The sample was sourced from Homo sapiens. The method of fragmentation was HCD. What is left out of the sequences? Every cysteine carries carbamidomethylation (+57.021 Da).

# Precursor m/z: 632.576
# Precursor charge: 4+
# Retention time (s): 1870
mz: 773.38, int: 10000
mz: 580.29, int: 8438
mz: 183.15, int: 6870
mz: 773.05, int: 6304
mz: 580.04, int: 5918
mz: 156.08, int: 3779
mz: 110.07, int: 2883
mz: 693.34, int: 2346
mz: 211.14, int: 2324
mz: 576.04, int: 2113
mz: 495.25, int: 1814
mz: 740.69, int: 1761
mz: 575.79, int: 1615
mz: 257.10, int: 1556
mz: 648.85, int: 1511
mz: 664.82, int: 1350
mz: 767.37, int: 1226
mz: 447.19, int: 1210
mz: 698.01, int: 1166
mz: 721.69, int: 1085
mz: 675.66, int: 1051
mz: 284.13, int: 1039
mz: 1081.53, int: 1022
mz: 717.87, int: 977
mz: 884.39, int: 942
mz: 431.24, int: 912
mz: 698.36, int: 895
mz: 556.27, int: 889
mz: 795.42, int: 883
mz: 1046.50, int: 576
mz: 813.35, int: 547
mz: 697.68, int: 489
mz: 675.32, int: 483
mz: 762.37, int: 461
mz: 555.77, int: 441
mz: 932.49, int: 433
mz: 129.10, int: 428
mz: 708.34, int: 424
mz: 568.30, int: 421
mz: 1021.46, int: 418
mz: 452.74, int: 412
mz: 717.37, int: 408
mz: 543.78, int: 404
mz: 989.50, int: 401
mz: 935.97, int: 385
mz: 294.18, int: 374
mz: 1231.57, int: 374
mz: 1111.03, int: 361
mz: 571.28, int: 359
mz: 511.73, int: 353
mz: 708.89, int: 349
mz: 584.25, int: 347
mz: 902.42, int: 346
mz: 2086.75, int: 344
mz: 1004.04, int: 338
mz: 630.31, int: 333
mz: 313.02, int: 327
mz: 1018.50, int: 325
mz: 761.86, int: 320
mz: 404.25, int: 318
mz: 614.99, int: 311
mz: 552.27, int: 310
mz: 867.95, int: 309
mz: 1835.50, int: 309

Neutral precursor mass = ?
(m/z − 1.00728) × 4 = 2526.275 Da.

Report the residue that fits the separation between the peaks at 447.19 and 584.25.
The peaks are 137.06 apart, matching histidine (H) with residue mass 137.06.

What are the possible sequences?
PIPPVHHLNHGPPLHATQHYGAH - 0.99

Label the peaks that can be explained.
imm H	110.07
y1	156.08
a2	183.15
b2	211.14
y3	284.13
PPV internal	294.18
PPVH internal	431.24
y4	447.19
y20(4+)	555.77
y21(4+)	580.04
y21(4+) isotope	580.29
y5	584.25
b12(2+)	648.85
y12(2+)	664.82
y18(3+)	675.32
y18(3+) isotope	675.66
y13(2+)	693.34
y19(3+)	708.34
y20(3+)	740.69
y14(2+)	761.86
y14(2+) isotope	762.37
y21(3+)	773.05
y21(3+) isotope	773.38
y7	813.35
y8	884.39
y9	1021.46
y11	1231.57